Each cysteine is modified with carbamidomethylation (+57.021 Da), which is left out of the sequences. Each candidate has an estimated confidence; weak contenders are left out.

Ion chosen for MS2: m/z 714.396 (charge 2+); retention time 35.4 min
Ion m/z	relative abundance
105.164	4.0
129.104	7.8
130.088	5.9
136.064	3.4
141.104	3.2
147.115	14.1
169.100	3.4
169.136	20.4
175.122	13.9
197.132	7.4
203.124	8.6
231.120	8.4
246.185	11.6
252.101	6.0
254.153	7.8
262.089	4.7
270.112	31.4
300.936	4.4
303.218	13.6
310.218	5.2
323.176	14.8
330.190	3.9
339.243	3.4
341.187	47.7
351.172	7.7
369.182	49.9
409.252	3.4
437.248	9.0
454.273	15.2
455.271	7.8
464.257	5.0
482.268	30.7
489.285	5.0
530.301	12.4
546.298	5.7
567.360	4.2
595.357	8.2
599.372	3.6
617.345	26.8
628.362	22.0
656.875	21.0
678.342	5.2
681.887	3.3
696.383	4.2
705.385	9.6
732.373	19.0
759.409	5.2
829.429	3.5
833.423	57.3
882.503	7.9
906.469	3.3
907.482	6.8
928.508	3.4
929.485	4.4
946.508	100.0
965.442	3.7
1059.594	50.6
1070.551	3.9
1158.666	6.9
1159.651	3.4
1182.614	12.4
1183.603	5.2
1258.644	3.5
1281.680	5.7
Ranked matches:
- MVVIRPADGNEVK: 0.85
Modifications: none | Formula: C61H106N18O19S | Calculated mass: 1426.7602 Da | Bond coverage: 5 of 12 | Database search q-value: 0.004 | Protein: Transketolase (tkt, A0A1D2K664) | Residues: 487-499 | Taxon: Brochothrix thermosphacta | Measured neutral mass: 1426.777 Da | Order taken from the database: M1-V2, I4-D8, G9-E11
What each peak is: y1 (147.115); y2 (246.185); y5 (546.298); b2 (231.120); b3 (330.190); b8 (882.503); b11 (1182.614); b12 (1281.680); y1-H2O (129.104); y1-NH3 (130.088); a2 (203.124); precursor-H2O^2 (705.385)

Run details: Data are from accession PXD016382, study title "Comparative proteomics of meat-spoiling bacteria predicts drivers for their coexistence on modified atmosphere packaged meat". The sample: material: bacterial cells; medium: meat simulation medium; time: exponential growth phase. Digestion of the proteins employed trypsin. The spectra come from Q Exactive HF-X, and fragmentation was by HCD.